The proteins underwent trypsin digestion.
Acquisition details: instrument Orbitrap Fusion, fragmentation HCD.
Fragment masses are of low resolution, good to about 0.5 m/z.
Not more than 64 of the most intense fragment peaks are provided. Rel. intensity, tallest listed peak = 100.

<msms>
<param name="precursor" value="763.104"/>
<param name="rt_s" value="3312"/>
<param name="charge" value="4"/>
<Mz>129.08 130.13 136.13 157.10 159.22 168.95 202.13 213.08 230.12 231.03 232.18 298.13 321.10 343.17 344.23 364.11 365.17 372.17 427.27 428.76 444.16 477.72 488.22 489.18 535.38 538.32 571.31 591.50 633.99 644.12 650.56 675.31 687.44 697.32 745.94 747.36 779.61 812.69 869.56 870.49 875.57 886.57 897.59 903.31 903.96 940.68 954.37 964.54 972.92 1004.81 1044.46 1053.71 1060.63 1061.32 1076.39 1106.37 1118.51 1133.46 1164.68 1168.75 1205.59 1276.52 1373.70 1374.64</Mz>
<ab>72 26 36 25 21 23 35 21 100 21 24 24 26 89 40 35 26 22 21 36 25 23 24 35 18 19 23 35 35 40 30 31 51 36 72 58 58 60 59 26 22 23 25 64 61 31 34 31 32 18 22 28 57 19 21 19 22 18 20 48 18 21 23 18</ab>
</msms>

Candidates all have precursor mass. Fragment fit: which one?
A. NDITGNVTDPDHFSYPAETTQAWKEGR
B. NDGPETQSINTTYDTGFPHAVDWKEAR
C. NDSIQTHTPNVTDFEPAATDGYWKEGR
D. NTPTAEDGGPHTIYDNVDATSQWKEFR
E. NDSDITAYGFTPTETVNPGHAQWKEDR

Final answer: A, NDITGNVTDPDHFSYPAETTQAWKEGR.

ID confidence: near certain, 99%
Ions assigned: imm(Y) 136.13; y1-H2O 157.10; imm(W) 159.22; a2 202.13; b2-NH3 213.08; b2 230.12; y2 232.18; b3 343.17; b4 444.16; y8(2+) 488.22; y4 489.18; y5 675.31; y12(2+) 687.44; y19(3+) 745.94; y20(3+) 779.61; y14(2+) or y21(3+) 812.69; y23(3+) 869.56; y24(3+) 903.31; y16(2+) 954.37; y18(2+) 1060.63; y9 1076.39; y20(2+) 1168.75; y10 1205.59; y11 1276.52; y12 1373.70; y12 isotope 1374.64